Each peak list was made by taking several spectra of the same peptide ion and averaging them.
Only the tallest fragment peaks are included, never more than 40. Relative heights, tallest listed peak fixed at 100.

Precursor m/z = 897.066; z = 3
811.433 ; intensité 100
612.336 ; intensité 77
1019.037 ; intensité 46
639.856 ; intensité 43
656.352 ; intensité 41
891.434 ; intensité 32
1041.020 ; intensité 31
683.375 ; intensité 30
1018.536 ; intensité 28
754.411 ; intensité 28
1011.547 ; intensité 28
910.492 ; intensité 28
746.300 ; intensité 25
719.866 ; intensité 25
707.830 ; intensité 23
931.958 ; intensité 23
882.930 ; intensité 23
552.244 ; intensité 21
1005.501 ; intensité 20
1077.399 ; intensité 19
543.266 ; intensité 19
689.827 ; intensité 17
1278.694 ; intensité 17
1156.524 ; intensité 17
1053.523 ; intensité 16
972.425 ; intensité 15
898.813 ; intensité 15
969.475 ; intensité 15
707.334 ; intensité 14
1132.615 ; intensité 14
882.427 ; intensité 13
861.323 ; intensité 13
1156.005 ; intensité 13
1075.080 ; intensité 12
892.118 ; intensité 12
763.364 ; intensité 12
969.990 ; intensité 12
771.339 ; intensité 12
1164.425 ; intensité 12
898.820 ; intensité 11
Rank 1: NTAHQPPSFLGLDFSDTDPDDM[+15.9949]PR
Est. probability: 0.90
Other contenders: -
Mods: oxidation on M22
Elemental formula: C115H169N31O42S
Monoisotopic mass: 2688.1762 Da
Bonds covered: 6 of 23
Stretches of unproven order: N1-Q5, P6-D13, D16-T17, P19-R24
Ion assignments:
811.433 ; intensité 100 none
612.336 ; intensité 77 none
1019.037 ; intensité 46 none
639.856 ; intensité 43 none
656.352 ; intensité 41 none
891.434 ; intensité 32 none
1041.020 ; intensité 31 none
683.375 ; intensité 30 none
1018.536 ; intensité 28 none
754.411 ; intensité 28 none
1011.547 ; intensité 28 none
910.492 ; intensité 28 none
746.300 ; intensité 25 y(6)
719.866 ; intensité 25 none
707.830 ; intensité 23 none
931.958 ; intensité 23 none
882.930 ; intensité 23 none
552.244 ; intensité 21 b(5)
1005.501 ; intensité 20 none
1077.399 ; intensité 19 y(9)
543.266 ; intensité 19 none
689.827 ; intensité 17 b(13)++
1278.694 ; intensité 17 none
1156.524 ; intensité 17 none
1053.523 ; intensité 16 none
972.425 ; intensité 15 b(18)++
898.813 ; intensité 15 none
969.475 ; intensité 15 none
707.334 ; intensité 14 none
1132.615 ; intensité 14 none
882.427 ; intensité 13 none
861.323 ; intensité 13 y(7)
1156.005 ; intensité 13 none
1075.080 ; intensité 12 none
892.118 ; intensité 12 none
763.364 ; intensité 12 b(14)++
969.990 ; intensité 12 none
771.339 ; intensité 12 none
1164.425 ; intensité 12 y(10)
898.820 ; intensité 11 none

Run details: The sample was obtained from Zea mays. Fragmentation used: CID.